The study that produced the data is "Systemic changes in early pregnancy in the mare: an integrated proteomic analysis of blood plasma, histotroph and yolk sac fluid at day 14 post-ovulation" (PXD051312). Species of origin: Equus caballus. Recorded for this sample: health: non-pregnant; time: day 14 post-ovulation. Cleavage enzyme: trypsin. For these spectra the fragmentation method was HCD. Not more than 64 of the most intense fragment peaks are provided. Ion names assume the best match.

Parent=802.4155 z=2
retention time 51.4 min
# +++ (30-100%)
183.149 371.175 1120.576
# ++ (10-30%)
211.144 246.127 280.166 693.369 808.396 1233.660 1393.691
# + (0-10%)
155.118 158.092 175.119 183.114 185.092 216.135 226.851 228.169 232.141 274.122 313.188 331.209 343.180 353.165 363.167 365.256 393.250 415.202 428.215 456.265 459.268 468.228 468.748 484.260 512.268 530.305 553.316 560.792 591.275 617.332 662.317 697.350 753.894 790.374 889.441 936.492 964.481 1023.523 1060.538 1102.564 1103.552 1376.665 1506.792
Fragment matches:
  1120.576 y10
  371.175 b3
  183.149 a2
  693.369 y6
  211.144 b2
  1393.691 y12
  246.127 internal IC[Carbamidomethyl]-CO
  1233.660 y11
  808.396 y7
  1023.523 y9
  560.792 y10++
  274.122 internal IC[Carbamidomethyl]
  697.350 y12++
  484.260 b4
  343.180 a3
  1103.552 y10-NH3
  936.492 y8
  175.119 y1
  456.265 a4
  232.141 y2
  313.188 internal PSK
  1102.564 y10-H2O
  530.305 y5
  753.894 y13++
  617.332 y11++
  331.209 y3
  353.165 b3-H2O
  662.317 internal PSKDYA
  428.215 internal PSKD
  1376.665 y12-NH3
  468.748 y8++
  459.268 y4
  216.135 internal SK
  591.275 internal PSKDY
  512.268 y9++
  185.092 internal PS
  363.167 internal YAQ
  158.092 y1-NH3
Suggested sequence: PIC[Carbamidomethyl]LPSKDYAQVGR, probability 99%
Mods: carbamidomethylation on C3
Formula: C70H114N20O21S
Backbone bonds with an ion: 13 of 13
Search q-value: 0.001
Specificity: one end was not made by the enzyme